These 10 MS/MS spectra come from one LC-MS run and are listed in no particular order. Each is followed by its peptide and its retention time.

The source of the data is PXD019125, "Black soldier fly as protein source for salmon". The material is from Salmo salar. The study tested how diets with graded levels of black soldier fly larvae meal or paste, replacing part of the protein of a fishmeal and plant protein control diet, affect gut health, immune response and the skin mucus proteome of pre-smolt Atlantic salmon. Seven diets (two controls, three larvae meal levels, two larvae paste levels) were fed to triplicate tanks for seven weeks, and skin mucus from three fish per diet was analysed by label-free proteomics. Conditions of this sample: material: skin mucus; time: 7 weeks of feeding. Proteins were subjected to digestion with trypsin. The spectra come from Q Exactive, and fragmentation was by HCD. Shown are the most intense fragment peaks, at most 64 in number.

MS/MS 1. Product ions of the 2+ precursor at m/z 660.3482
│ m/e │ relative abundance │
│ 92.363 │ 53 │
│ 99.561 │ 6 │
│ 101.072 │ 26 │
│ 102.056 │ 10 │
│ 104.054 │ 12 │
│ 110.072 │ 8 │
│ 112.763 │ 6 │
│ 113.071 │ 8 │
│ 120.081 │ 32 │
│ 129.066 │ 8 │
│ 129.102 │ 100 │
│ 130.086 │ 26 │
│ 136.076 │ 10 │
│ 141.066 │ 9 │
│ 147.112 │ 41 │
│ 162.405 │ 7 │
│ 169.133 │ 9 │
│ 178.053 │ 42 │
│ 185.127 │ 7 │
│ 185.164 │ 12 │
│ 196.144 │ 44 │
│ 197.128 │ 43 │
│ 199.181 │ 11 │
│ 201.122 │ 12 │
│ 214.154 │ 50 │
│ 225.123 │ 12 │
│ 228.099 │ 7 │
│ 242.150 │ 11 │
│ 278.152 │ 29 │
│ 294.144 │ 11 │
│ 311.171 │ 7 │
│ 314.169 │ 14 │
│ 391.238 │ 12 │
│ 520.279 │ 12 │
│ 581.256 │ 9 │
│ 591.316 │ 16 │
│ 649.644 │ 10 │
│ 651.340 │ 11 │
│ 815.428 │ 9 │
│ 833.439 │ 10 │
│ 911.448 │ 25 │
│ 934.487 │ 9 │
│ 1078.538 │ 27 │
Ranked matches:
1. QLSGTELAELMK | confident
Labelled peaks: 101.072 = a1, 102.056 = immonium E, 104.054 = immonium M, 129.102 = y1-H2O, 130.086 = y1-NH3, 147.112 = y1, 185.127 = internal-LA, 201.122 = internal-LS, 214.154 = a2, 225.123 = b2-NH3, 242.150 = b2, 278.152 = y2, 311.171 = b3-H2O, 314.169 = internal-ELA, 391.238 = y3, 520.279 = y4, 591.316 = y5, 651.340 = precursor-H2O^2, 815.428 = y7-H2O, 833.439 = y7, 911.448 = b9-H2O, 934.487 = y8, 1078.538 = y10
Eluted at 42.8 min

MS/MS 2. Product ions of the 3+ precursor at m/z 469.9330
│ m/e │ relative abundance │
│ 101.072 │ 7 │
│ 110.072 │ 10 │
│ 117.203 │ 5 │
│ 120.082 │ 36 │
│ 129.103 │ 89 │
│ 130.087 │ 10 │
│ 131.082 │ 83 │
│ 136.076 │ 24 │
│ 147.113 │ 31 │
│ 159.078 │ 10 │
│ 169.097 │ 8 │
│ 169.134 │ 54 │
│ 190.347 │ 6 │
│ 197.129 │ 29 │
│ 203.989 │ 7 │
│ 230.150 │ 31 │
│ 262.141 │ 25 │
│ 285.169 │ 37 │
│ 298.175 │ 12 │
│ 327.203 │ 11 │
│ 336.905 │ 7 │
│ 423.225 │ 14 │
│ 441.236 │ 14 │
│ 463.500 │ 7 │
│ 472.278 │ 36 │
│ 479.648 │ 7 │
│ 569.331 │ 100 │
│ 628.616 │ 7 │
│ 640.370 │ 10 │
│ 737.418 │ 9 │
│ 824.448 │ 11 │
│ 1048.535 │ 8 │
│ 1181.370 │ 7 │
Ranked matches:
1. SAPVTKSPAPPIDK | confident
Labelled peaks: 129.103 = y1-H2O, 130.087 = y1-NH3, 131.082 = a2, 147.113 = y1, 159.078 = b2, 169.097 = internal-AP, 169.134 = internal-PV-CO, 197.129 = internal-PV, 230.150 = internal-TK, 262.141 = y2, 285.169 = y5^2, 298.175 = internal-PVT, 423.225 = internal-PPID, 472.278 = y4, 569.331 = y5, 640.370 = y6, 737.418 = y7, 824.448 = y8
Eluted at 16.6 min

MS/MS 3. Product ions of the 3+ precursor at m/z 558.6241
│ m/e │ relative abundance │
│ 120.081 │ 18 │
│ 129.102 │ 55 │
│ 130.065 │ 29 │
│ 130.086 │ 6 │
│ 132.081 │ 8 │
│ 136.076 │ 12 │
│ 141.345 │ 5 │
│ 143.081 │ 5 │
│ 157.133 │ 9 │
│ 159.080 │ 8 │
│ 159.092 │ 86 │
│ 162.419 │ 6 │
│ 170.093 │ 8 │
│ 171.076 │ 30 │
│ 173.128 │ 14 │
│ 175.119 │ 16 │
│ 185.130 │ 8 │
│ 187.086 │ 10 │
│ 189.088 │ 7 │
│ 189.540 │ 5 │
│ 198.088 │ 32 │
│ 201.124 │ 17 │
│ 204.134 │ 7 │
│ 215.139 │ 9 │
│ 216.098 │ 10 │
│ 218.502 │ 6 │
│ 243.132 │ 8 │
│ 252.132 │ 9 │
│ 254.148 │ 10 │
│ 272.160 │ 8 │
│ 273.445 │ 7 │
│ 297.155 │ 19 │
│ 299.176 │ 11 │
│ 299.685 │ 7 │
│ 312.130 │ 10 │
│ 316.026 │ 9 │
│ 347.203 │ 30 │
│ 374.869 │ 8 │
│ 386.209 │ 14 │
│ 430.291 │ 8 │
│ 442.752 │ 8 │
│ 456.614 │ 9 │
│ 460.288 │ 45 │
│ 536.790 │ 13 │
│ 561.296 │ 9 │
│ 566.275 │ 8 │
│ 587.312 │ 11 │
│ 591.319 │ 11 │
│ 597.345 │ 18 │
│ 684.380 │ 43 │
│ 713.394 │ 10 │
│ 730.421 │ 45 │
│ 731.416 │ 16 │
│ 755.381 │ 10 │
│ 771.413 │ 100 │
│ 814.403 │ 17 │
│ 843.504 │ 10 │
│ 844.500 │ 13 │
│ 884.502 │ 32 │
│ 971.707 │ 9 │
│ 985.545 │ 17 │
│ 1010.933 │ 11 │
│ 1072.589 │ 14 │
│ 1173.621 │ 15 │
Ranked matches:
1. QSVWTSTISSHLATR | confident
Labelled peaks: 157.133 = internal-LA-CO, 159.092 = immonium W, 171.076 = internal-TS-H2O, 173.128 = internal-IS-CO, 175.119 = y1, 185.130 = internal-LA, 189.088 = internal-TS, 198.088 = b2-H2O, 201.124 = internal-IS, 215.139 = internal-TI, 216.098 = b2, 297.155 = b3-H2O, 299.176 = y5^2, 312.130 = internal-SSH, 347.203 = y3, 386.209 = y7^2, 442.752 = y8^2, 460.288 = y4, 536.790 = y10^2, 587.312 = y11^2, 597.345 = y5, 684.380 = y6, 771.413 = y7, 884.502 = y8, 985.545 = y9, 1173.621 = y11
Eluted at 33.1 min

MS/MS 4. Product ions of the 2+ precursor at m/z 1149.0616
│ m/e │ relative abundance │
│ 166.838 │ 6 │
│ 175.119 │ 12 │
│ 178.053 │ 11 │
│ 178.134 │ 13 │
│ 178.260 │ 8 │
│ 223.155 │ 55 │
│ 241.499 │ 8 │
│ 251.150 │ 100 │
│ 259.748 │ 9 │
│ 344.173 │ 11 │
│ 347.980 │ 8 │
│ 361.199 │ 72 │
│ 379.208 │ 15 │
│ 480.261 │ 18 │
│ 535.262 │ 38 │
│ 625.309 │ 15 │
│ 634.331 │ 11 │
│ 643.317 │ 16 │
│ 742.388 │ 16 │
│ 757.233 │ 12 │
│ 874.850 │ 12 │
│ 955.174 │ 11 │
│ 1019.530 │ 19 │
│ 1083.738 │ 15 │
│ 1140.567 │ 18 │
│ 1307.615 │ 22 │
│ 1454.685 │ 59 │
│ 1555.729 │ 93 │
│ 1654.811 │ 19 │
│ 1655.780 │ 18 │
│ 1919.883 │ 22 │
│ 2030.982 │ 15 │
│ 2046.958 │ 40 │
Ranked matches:
1. HLQTYVTFC[Carbamidomethyl]QASGGLVSSWR | confident
Labelled peaks: 175.119 = y1, 223.155 = a2, 251.150 = b2, 344.173 = y2-NH3, 361.199 = y2, 379.208 = b3, 480.261 = b4, 535.262 = y4, 625.309 = b5-H2O, 634.331 = y5, 643.317 = b5, 742.388 = b6, 1019.530 = y10, 1307.615 = y12, 1454.685 = y13, 1555.729 = y14, 1654.811 = y15, 1919.883 = b18-NH3, 2046.958 = y18
Eluted at 43.4 min

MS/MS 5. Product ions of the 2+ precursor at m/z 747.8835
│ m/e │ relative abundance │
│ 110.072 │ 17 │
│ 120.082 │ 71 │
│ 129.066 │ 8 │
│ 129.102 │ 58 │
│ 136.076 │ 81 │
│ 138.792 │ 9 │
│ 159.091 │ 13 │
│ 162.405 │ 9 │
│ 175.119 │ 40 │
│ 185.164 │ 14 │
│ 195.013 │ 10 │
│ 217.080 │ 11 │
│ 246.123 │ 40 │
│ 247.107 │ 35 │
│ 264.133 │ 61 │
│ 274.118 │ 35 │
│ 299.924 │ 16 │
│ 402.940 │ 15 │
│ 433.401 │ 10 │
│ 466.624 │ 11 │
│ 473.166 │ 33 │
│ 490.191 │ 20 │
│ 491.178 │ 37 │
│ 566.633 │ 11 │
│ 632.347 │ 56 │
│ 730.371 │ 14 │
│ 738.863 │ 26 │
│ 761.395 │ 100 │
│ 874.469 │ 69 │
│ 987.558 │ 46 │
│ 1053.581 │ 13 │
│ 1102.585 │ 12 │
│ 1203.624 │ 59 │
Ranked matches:
1. QYTDLLEASLWR | confident
Labelled peaks: 136.076 = immonium Y, 159.091 = immonium W, 175.119 = y1, 217.080 = internal-TD, 264.133 = a2, 274.118 = b2-H2O, 490.191 = b4-H2O, 491.178 = b4-NH3, 632.347 = y5, 738.863 = precursor-H2O^2, 761.395 = y6, 874.469 = y7, 987.558 = y8, 1102.585 = y9, 1203.624 = y10
Eluted at 54.3 min

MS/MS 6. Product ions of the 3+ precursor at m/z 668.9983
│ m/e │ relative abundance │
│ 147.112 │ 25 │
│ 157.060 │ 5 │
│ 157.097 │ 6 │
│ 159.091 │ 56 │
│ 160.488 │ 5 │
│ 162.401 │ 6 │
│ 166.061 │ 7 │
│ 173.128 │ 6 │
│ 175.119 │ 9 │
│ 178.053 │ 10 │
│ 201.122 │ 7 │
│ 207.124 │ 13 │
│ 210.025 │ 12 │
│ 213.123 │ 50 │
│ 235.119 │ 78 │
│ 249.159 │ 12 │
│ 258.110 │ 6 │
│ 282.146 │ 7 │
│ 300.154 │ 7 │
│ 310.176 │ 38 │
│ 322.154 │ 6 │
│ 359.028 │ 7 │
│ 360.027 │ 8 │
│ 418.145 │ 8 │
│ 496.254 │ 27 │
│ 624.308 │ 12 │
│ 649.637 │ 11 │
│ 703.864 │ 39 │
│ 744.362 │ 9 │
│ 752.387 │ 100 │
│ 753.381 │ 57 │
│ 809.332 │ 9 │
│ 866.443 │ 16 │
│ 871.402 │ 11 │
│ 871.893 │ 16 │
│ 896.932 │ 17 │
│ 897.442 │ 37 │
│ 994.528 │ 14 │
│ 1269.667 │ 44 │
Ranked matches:
1. [Acetyl]-GLSSDPHFQKLEQWYK | confident
Labelled peaks: 147.112 = y1, 159.091 = immonium W, 173.128 = internal-LS-CO, 201.122 = internal-LS, 207.124 = internal-PH-CO, 213.123 = b2, 235.119 = internal-PH, 258.110 = internal-EQ, 282.146 = b3-H2O, 300.154 = b3, 310.176 = y2, 496.254 = y3, 624.308 = y4, 703.864 = y10^2, 752.387 = y11^2, 866.443 = y6, 896.932 = y14^2, 994.528 = y7, 1269.667 = y9
Eluted at 43.4 min

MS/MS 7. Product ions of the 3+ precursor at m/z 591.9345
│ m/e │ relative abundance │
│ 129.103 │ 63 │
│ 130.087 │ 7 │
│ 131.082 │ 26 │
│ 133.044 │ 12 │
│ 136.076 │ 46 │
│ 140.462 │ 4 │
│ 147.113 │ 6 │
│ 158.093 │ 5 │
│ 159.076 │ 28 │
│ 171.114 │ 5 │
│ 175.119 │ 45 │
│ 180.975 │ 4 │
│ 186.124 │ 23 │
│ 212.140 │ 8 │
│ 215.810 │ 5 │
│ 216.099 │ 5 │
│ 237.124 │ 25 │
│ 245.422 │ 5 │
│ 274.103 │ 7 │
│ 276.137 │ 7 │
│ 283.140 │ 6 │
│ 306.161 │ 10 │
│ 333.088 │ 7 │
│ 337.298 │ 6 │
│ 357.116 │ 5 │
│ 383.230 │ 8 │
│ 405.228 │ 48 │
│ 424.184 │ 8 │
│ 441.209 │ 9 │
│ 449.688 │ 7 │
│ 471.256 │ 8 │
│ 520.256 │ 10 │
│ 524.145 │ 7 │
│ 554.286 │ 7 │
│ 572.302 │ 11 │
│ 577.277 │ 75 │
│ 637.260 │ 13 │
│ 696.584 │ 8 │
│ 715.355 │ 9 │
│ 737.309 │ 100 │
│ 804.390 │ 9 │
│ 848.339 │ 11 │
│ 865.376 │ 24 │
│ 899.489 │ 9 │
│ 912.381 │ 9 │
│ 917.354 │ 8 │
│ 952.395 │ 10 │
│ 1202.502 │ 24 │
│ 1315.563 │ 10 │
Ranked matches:
1. TGDGKISYSQC[Carbamidomethyl]GDVMR | confident
Labelled peaks: 131.082 = a2, 133.044 = immonium C(cam), 136.076 = immonium Y, 158.093 = y1-NH3, 159.076 = b2, 175.119 = y1, 186.124 = internal-GK, 216.099 = internal-SQ, 274.103 = b3, 306.161 = y2, 333.088 = internal-C[Carbamidomethyl]GD, 405.228 = y3, 424.184 = y7-H2O^2, 441.209 = b5-H2O, 520.256 = y4, 572.302 = b6, 577.277 = y5, 737.309 = y6, 804.390 = b8-H2O, 848.339 = y7-NH3, 952.395 = y8, 1202.502 = y10
Eluted at 21.1 min

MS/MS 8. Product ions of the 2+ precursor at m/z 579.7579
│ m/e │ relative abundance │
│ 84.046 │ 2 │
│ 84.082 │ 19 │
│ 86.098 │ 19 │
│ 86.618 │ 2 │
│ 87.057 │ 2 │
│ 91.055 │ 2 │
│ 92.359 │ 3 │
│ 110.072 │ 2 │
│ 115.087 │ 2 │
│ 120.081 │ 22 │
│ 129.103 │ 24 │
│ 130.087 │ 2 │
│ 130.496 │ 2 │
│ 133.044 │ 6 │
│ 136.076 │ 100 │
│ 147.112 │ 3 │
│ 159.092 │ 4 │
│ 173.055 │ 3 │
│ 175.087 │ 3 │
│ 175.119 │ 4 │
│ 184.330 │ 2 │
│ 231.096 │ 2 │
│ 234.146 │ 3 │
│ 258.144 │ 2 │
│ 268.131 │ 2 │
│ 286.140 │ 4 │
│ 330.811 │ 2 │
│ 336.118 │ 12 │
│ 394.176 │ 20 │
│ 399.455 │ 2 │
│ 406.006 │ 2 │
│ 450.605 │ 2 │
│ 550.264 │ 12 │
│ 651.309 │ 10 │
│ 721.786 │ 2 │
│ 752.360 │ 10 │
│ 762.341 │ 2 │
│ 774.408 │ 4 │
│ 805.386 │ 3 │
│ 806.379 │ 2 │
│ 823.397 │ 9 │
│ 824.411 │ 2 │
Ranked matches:
1. DGYATTGVC[Carbamidomethyl]SK | confident
Labelled peaks: 84.082 = immonium K-NH3, 129.103 = y1-H2O, 130.087 = y1-NH3, 133.044 = immonium C(cam), 136.076 = immonium Y, 147.112 = y1, 173.055 = b2, 234.146 = y2, 258.144 = internal-TGV, 336.118 = b3, 394.176 = y3, 550.264 = y5, 651.309 = y6, 752.360 = y7, 805.386 = y8-H2O, 806.379 = y8-NH3, 823.397 = y8
Eluted at 18.1 min

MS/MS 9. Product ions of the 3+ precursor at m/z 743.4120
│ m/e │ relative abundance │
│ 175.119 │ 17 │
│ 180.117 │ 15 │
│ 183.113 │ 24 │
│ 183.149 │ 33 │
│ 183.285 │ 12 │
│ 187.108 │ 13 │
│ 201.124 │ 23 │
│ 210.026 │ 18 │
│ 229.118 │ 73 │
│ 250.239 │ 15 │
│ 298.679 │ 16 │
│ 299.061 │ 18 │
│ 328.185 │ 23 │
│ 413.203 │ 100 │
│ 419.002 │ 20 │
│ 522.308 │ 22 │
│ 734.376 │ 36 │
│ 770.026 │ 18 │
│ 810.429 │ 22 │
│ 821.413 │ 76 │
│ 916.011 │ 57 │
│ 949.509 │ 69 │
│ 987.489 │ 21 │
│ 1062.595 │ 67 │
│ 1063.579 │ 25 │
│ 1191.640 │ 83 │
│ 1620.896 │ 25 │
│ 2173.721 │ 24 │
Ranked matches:
1. LDVAPISDIIEIKSPDTFVR | confident
Labelled peaks: 175.119 = y1, 201.124 = a2, 229.118 = b2, 328.185 = b3, 413.203 = internal-PISD, 522.308 = y4, 734.376 = y6, 810.429 = y14^2, 821.413 = y7, 949.509 = y8, 1062.595 = y9, 1191.640 = y10
Eluted at 54.0 min

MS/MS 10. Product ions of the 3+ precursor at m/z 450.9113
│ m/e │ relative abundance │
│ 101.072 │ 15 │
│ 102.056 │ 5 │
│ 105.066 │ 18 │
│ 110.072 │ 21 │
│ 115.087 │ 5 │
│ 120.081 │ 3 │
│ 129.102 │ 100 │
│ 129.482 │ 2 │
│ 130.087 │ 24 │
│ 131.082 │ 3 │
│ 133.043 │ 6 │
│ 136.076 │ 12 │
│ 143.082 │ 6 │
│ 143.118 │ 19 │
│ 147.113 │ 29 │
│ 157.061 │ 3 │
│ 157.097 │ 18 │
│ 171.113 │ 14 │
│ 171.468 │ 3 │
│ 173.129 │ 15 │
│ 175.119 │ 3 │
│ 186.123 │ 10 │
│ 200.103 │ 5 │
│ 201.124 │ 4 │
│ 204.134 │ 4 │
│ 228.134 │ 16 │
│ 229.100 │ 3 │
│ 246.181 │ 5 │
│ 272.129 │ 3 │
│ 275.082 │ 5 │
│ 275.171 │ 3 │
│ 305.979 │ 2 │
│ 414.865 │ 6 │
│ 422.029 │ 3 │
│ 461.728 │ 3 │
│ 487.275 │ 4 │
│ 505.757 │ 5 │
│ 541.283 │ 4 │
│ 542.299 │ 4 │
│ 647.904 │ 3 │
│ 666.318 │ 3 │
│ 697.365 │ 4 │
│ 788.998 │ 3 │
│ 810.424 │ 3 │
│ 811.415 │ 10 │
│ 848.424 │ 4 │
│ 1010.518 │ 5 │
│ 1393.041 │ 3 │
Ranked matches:
1. IGVAAQNC[Carbamidomethyl]YKVK | confident
Labelled peaks: 101.072 = immonium Q, 129.102 = y1-H2O, 130.087 = y1-NH3, 133.043 = immonium C(cam), 136.076 = immonium Y, 143.118 = a2, 147.113 = y1, 171.113 = b2, 228.134 = internal-GVA, 246.181 = y2, 461.728 = y7-NH3^2, 505.757 = y8^2, 541.283 = y9^2, 697.365 = y5, 811.415 = y6, 1010.518 = y8
Eluted at 17.7 min